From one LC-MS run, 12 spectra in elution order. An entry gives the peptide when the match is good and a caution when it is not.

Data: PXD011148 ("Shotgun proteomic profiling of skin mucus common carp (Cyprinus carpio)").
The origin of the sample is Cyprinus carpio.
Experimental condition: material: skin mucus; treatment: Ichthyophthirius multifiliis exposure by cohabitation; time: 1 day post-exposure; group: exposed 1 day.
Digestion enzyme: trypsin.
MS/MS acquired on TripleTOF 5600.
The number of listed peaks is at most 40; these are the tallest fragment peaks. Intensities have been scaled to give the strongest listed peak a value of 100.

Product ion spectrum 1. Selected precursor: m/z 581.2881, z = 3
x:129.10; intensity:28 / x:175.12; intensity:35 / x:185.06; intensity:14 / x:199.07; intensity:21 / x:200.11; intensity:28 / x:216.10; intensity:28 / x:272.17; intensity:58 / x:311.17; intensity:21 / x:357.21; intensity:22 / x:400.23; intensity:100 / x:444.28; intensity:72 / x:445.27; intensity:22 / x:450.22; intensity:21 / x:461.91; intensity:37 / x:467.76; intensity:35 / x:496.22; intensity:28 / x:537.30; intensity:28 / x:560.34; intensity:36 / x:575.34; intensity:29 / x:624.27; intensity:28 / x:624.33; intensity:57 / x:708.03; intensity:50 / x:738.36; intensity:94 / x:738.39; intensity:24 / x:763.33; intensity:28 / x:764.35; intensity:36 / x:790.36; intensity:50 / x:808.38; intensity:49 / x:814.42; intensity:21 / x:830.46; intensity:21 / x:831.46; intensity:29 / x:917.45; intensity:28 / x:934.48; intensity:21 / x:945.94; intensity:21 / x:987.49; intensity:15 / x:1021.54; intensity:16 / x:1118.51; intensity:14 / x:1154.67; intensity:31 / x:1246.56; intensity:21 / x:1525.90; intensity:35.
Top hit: WATHGAPSPVNSHPQR, probability 90%
Elemental formula: C76H112N26O22
Calculated mass: 1740.8444 Da
Share of listed intensity explained: 37%
Backbone bonds with an ion: 7 of 15
Residues the ladder does not order: W1-P7, P9-V10, P14-Q15
Peak annotations: 175.12 is y1; 400.23 is y3; 537.30 is y4; 624.33 is y5; 738.36 is y6; 934.48 is y8; 1021.54 is y9; 808.38 is b8; 917.45 is y8-NH3; 790.36 is b8-H2O; 450.22 is int. SHPQ

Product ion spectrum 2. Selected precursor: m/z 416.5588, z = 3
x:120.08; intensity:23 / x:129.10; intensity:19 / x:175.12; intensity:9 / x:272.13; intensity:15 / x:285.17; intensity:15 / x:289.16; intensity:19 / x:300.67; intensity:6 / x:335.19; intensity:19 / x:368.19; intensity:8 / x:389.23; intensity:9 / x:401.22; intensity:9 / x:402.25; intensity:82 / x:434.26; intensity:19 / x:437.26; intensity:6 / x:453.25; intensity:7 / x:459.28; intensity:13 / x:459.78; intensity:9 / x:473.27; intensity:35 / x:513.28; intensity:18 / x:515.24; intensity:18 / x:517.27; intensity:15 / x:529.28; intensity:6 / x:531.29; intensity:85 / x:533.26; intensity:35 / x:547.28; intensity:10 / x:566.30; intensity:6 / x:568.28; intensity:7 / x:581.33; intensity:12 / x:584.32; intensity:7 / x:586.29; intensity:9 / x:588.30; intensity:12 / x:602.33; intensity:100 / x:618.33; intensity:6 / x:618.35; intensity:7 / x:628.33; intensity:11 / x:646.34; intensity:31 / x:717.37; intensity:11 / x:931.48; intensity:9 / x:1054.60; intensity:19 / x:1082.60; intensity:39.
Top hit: STKSEIAELNR, probability 99%
Elemental formula: C51H90N16O20
Calculated mass: 1246.6517 Da
Share of listed intensity explained: 56%
Backbone bonds with an ion: 7 of 10
Residues the ladder does not order: S1-K3, S4-E5
Peak annotations: 175.12 is y1; 289.16 is y2; 402.25 is y3; 531.29 is y4; 602.33 is y5; 931.48 is y8; 533.26 is b5; 646.34 is b6; 272.13 is y2-NH3; 513.28 is y4-H2O; 584.32 is y5-H2O; 515.24 is b5-H2O; 628.33 is b6-H2O; 618.35 is a6

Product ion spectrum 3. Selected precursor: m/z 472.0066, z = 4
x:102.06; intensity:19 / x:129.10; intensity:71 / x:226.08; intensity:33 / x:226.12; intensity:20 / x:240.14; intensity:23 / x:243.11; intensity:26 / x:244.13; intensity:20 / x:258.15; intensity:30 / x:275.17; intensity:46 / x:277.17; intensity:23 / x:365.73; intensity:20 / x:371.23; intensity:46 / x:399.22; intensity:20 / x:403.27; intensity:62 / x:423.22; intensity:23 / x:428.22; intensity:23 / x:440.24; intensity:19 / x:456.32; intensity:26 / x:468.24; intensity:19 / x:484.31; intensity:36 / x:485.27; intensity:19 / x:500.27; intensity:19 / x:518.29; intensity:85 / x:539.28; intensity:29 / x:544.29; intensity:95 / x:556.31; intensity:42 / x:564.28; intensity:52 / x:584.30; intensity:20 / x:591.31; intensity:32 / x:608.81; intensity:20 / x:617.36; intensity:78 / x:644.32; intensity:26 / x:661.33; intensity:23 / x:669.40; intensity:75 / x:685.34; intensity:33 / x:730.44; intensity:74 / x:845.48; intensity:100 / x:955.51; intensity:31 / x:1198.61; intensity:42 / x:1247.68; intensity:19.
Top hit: IKEINAENQDLVDKQK, probability 99%
Elemental formula: C80H137N23O29
Calculated mass: 1883.9953 Da
Share of listed intensity explained: 67%
Backbone bonds with an ion: 12 of 15
Residues the ladder does not order: K2-E3, N8-Q9, Q15-K16
Peak annotations: 275.17 is y2; 403.27 is y3; 518.29 is y4; 617.36 is y5; 730.44 is y6; 365.73 is y6^2; 845.48 is y7; 544.29 is y9^2; 608.81 is y10^2; 644.32 is y11^2; 591.31 is y15^3; 371.23 is b3; 484.31 is b4; 669.40 is b6; 258.15 is y2-NH3; 500.27 is y4-H2O; 955.51 is y8-H2O; 1198.61 is y10-H2O; 456.32 is a4; 244.13 is int. DK; 428.22 is int. EINA; 485.27 is int. KEIN; 102.06 is imm E

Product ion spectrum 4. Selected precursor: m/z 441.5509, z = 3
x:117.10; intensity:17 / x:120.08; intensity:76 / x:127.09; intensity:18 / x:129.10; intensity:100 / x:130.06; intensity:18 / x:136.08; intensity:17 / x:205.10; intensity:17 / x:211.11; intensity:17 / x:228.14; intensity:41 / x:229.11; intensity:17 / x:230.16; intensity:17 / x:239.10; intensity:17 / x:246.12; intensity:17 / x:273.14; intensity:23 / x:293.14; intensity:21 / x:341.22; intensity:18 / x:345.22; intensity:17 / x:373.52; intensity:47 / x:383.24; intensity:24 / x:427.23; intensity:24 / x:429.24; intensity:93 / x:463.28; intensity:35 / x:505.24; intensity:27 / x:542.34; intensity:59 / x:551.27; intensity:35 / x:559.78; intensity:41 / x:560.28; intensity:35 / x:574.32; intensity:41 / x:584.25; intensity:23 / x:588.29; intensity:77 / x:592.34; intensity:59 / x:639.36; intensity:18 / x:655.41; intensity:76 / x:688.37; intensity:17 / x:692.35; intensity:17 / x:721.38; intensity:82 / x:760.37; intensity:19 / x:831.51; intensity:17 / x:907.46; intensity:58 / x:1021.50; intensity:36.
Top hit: FGPNWEETKSK, probability 99%
Elemental formula: C60H87N15O19
Calculated mass: 1321.6303 Da
Share of listed intensity explained: 51%
Backbone bonds with an ion: 7 of 10
Residues the ladder does not order: T8-K11
Peak annotations: 463.28 is y4; 592.34 is y5; 721.38 is y6; 907.46 is y7; 1021.50 is y8; 559.78 is y9^2; 373.52 is y9^3; 588.29 is y10^2; 205.10 is b2; 129.10 is y1-H2O; 574.32 is y5-H2O; 551.27 is y9-NH3^2; 584.25 is b5-H2O; 120.08 is imm F

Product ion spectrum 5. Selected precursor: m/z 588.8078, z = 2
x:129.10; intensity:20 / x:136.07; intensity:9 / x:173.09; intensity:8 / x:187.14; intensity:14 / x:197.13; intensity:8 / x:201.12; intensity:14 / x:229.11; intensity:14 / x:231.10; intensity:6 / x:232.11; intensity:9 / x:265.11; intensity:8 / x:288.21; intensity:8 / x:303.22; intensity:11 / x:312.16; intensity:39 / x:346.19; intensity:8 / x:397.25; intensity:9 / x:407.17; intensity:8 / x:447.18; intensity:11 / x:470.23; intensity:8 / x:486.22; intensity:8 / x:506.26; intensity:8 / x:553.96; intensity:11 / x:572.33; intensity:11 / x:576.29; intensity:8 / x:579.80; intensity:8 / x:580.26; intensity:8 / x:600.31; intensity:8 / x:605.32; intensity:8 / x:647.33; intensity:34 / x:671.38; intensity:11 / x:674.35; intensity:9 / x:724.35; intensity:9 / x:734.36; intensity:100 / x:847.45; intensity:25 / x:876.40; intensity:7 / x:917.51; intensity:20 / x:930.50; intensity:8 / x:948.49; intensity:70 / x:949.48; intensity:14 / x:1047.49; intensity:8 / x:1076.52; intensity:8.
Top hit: VETISAQC(cam)IR, probability 99%
Elemental formula: C48H85N15O17S
Calculated mass: 1175.5969 Da
Share of listed intensity explained: 52%
Backbone bonds with an ion: 6 of 9
Residues the ladder does not order: V1-E2, Q7-C8, I9-R10
Peak annotations: 288.21 is y2; 576.29 is y4; 647.33 is y5; 734.36 is y6; 847.45 is y7; 948.49 is y8; 930.50 is y8-H2O; 312.16 is b3-H2O; 201.12 is a2; 579.80 is precursor-H2O^2; 231.10 is int. ET

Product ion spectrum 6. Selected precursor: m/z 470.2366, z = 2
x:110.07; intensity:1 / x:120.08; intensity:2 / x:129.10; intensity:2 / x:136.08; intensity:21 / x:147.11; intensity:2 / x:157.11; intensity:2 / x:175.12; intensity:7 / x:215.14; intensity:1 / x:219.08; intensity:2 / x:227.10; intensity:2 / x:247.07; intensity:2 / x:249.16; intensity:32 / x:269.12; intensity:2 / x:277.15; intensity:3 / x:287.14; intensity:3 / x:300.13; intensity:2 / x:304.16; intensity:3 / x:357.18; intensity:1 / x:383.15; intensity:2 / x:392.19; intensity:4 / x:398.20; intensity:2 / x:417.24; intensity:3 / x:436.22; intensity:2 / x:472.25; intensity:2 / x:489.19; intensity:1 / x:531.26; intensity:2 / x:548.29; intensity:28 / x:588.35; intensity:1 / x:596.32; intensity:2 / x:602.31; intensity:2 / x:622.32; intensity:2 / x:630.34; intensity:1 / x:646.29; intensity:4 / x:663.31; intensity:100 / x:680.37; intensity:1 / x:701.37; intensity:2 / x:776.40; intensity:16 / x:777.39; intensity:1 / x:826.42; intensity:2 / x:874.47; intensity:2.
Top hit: YIDMIER, probability 99%
Elemental formula: C41H66N10O13S
Calculated mass: 938.4532 Da
Share of listed intensity explained: 83%
Backbone bonds with an ion: 6 of 6
Residues the ladder does not order: none
Peak annotations: 175.12 is y1; 304.16 is y2; 417.24 is y3; 548.29 is y4; 663.31 is y5; 776.40 is y6; 277.15 is b2; 392.19 is b3; 157.11 is y1-H2O; 531.26 is y4-NH3; 646.29 is y5-NH3; 249.16 is a2; 136.08 is imm Y

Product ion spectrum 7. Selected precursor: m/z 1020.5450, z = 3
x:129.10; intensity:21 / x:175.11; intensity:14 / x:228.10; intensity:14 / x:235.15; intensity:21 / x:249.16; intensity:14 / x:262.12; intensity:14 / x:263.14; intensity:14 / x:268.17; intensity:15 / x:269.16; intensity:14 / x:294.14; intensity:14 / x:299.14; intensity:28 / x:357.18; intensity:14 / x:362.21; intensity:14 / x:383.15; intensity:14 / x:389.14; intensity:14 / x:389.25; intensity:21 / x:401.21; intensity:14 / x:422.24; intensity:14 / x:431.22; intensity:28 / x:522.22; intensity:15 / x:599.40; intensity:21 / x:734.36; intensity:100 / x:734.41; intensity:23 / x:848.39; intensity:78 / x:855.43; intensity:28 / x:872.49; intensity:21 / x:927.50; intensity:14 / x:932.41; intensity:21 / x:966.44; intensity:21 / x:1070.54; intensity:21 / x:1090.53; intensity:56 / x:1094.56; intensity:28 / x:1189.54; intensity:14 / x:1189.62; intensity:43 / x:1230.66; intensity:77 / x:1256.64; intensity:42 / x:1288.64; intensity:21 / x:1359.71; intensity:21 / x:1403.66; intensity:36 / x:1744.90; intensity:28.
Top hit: YVVSVLGGKPTDVAEGKEPGGFWSPLGGKK, probability 90%
Elemental formula: C141H219N35O41
Calculated mass: 3058.6128 Da
Share of listed intensity explained: 33%
Backbone bonds with an ion: 8 of 29
Residues the ladder does not order: Y1-V2, S4-V5, L6-V13, A14-K17, P19-F22, W23-L26, G27-K30
Peak annotations: 389.25 is y4; 872.49 is y8; 1230.66 is y12; 1359.71 is y13; 1744.90 is y17; 1256.64 is y25^2; 263.14 is b2; 362.21 is b3; 1094.56 is b22^2; 1070.54 is y21-NH3^2; 431.22 is b4-H2O; 268.17 is int. PLG; 357.18 is int. VAEG

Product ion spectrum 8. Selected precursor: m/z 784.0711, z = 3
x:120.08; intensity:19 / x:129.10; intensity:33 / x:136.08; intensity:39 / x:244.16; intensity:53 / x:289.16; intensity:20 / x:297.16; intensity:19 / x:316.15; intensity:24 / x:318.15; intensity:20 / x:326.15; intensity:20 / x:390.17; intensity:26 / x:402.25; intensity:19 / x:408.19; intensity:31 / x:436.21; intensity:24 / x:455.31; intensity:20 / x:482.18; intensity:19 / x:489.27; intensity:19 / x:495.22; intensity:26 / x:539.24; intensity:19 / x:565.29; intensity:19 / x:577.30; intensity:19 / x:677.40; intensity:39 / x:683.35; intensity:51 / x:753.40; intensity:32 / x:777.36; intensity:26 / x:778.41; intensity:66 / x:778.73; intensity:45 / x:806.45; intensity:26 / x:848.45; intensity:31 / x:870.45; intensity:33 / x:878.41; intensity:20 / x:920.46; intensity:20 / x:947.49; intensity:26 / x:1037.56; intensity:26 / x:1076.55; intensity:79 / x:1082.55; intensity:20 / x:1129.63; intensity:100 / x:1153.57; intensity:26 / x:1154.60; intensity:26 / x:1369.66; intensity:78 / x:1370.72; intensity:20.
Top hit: QAGPASVELKSEAEFEKFIGGR, probability 90%
Elemental formula: C104H164N28O34
Calculated mass: 2349.1965 Da
Share of listed intensity explained: 33%
Backbone bonds with an ion: 8 of 21
Residues the ladder does not order: Q1-V7, E8-K10, S11-E12, E14-F15, K17-F18, G20-R22
Peak annotations: 289.16 is y3; 402.25 is y4; 677.40 is y6; 806.45 is y7; 1082.55 is y9; 577.30 is y10^2; 1369.66 is y12; 870.45 is y15^2; 408.19 is b5-NH3; 495.22 is b6-NH3; 778.41 is precursor-NH3^3; 316.15 is int. SVE; 120.08 is imm F

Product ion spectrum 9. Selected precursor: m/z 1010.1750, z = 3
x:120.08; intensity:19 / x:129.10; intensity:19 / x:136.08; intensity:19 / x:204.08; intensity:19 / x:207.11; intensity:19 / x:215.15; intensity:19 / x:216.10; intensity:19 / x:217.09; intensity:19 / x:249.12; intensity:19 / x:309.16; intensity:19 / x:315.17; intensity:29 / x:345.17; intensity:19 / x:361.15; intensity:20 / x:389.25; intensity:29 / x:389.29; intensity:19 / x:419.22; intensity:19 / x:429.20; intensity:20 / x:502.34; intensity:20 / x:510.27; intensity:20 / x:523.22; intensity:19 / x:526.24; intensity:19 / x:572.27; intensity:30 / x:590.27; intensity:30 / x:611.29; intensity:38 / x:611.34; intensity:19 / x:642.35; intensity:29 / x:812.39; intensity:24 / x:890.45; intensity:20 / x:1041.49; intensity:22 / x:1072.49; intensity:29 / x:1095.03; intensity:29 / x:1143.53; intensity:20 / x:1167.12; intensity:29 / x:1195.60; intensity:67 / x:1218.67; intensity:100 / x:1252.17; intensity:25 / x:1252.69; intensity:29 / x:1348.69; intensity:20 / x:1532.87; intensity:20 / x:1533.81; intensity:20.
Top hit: YAGSFLGGSPTEISEGKEPAGFWSALGGKK, probability 60%
Peak annotations: 389.25 is y4; 502.34 is y5; 1218.67 is y12; 1195.60 is y24^2; 361.15 is b4-H2O; 207.11 is a2; 315.17 is int. EGK; 120.08 is imm F

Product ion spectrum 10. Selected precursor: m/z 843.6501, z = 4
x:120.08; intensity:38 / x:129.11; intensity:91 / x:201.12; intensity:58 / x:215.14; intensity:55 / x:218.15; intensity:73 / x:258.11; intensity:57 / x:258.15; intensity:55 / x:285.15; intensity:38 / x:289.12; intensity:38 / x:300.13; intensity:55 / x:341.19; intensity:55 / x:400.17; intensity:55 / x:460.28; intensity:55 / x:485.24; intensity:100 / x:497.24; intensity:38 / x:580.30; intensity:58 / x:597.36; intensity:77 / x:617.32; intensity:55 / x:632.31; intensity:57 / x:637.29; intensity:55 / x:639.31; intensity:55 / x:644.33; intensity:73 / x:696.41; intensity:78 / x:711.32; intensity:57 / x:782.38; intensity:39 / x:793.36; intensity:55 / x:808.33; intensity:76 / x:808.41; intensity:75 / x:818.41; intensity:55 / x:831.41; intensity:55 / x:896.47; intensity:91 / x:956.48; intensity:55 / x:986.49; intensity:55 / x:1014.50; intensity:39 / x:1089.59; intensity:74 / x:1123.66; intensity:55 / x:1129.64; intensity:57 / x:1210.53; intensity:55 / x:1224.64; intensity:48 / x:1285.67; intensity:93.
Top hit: LNGC(cam)YEALSGGSTIEGFEDFTGGIAEVHELAK, probability 90%
Elemental formula: C147H223N37O52S
Calculated mass: 3370.5664 Da
Share of listed intensity explained: 29%
Backbone bonds with an ion: 8 of 31
Residues the ladder does not order: L1-G3, C4-A7, L8-F17, E18-F20, T21-I24, A25-E26, V27-H28, E29-L30, A31-K32
Peak annotations: 218.15 is y2; 460.28 is y4; 696.41 is y6; 896.47 is y8; 1224.64 is y12; 808.41 is y15^2; 285.15 is b3; 808.33 is b7; 580.30 is y5-NH3; 258.15 is int. LSG; 120.08 is imm F

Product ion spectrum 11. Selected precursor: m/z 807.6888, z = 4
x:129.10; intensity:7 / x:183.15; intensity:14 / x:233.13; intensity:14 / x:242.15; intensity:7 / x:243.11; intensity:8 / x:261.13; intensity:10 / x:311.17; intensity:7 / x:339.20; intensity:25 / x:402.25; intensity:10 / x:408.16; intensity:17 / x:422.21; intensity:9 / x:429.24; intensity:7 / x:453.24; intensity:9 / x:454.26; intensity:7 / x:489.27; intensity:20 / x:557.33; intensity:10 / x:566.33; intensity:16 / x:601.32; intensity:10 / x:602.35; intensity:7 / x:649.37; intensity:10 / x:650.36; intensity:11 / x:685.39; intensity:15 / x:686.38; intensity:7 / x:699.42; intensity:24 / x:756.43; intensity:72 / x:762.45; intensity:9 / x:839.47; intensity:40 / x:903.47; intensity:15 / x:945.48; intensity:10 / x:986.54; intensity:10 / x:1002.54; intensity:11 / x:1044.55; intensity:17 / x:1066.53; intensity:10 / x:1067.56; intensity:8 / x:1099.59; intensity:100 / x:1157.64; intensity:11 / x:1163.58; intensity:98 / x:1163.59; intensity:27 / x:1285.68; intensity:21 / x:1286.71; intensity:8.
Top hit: GELSTIKSEVLQPIQNLTIPYM(ox)GPISGGLR, probability 90%
Elemental formula: C143H239N37O45S
Calculated mass: 3226.7272 Da
Share of listed intensity explained: 61%
Backbone bonds with an ion: 13 of 29
Species: Cyprinus carpio
Residues the ladder does not order: G1-I6, K7-E9, P13-I19, G27-R30
Peak annotations: 402.25 is y4; 489.27 is y5; 602.35 is y6; 699.42 is y7; 756.43 is y8; 903.47 is y9; 1066.53 is y10; 1163.59 is y11; 601.32 is b6; 945.48 is b9; 1044.55 is b10; 1157.64 is b11; 1285.68 is b12; 839.47 is y9-CH4SO; 1002.54 is y10-CH4SO; 1099.59 is y11-CH4SO; 339.20 is int. LQP; 408.16 is int. PYM(ox); 429.24 is int. SEVL

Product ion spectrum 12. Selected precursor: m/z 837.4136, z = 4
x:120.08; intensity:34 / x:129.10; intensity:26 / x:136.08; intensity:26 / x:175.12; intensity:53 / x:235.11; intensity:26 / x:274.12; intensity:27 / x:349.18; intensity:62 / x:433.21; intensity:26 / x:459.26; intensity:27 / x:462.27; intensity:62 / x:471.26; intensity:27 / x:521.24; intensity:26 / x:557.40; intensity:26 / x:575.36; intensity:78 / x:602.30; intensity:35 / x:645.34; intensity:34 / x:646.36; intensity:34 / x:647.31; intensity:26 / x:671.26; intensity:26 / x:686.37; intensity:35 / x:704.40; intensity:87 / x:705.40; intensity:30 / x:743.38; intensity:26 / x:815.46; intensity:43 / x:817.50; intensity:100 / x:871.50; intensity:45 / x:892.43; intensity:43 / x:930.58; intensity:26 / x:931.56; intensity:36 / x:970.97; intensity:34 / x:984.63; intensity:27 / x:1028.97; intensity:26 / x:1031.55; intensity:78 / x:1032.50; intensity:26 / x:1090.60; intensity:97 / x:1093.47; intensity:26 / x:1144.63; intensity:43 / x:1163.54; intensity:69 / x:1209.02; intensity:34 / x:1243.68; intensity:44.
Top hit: TPTHFDASELREAISGAGTDEAC(cam)LIEILSSR, probability 90%
Elemental formula: C141H228N40O52S
Calculated mass: 3345.6147 Da
Share of listed intensity explained: 36%
Backbone bonds with an ion: 9 of 30
Residues the ladder does not order: T1-A17, G18-D20, E21-A22
Peak annotations: 175.12 is y1; 349.18 is y3; 462.27 is y4; 575.36 is y5; 704.40 is y6; 930.58 is y8; 1090.60 is y9; 892.43 is b17^2; 1028.97 is b20^2; 1209.02 is b23^2; 120.08 is imm F